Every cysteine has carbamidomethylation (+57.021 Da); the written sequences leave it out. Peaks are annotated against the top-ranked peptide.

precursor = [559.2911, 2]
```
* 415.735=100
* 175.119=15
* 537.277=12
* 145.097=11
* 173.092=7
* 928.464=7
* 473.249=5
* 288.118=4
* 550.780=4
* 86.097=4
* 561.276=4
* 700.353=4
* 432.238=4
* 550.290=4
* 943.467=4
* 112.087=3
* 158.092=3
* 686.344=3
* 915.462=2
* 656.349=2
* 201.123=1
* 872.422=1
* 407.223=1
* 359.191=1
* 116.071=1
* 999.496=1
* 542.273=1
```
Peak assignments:
mz,ion
175.12,y1
432.24,y3
561.28,y4
359.19,y5^2+
415.74,y6^2+
473.25,y7^2+
173.09,b2
288.12,b3
686.34,b6
872.42,b7
943.47,b8
158.09,y1-17
700.35,y5-17
407.22,y6-17^2+
928.46,y7-17
999.50,y8-17
145.10,a2
915.46,a8
550.29,precursor-18^2+
550.78,precursor-17^2+
86.10,Imm-L/I
112.09,Imm-R-17
Peptide: TADIREWAR, confident
PTMs: none
Error: +0.0 ppm
Share of listed intensity explained: 92%
Backbone bonds with an ion: 7 of 8
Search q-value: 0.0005
Protein: Lysyl tRNA synthetase-like protein (FRAAL5690, Q0RDZ4)
Location: 81-89
Organism: Frankia alni
Order taken from the database: T1-A2

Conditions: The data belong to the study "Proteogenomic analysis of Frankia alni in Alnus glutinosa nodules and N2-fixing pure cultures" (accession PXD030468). Organism of origin: Frankia alni. Proteogenomic comparison of the nitrogen-fixing actinobacterium Frankia alni in symbiosis (Alnus glutinosa root nodules, 21 days after inoculation) with nitrogen-replete pure cultures grown on propionate and ammonium. Proteins were quantified by spectral counting to find those more or less abundant in nodules. The sample: strain: ACN14a. Protease: trypsin. The mass spectrometer used for acquisition was Q Exactive HF.